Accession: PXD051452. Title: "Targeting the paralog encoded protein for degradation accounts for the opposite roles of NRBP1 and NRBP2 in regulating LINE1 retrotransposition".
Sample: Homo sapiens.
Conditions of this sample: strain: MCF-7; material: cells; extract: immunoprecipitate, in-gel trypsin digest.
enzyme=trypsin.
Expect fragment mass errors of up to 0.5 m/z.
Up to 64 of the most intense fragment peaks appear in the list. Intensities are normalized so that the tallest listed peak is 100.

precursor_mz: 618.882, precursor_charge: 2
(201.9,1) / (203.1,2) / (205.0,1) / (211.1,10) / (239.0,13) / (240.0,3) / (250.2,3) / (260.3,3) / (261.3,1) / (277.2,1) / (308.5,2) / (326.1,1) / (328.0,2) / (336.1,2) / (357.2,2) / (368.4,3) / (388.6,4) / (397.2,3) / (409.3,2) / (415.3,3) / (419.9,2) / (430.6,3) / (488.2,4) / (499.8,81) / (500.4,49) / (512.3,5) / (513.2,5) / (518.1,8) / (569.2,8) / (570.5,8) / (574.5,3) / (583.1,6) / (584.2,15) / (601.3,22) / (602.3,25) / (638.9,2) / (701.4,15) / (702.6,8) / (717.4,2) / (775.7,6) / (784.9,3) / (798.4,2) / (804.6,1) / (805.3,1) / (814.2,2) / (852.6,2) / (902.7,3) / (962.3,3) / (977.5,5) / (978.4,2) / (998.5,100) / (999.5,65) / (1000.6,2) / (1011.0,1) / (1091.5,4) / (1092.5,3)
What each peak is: 260.3 is y_2+, 488.2 is y_4+, 602.3 is y_5+, 701.4 is y_6+, 998.5 is y_9+, 499.8 is y_9++, 239.0 is b_2+, 336.1 is b_3+, 977.5 is b_9+, 584.2 is y_5-H2O+, 211.1 is a_2+, 702.6 is y_6+ M+1, 978.4 is b_9+ M+1, 999.5 is y_9+ M+1
Best match: [Delta:H(2)C(2)]-VLPSIVNEVLK (0.60)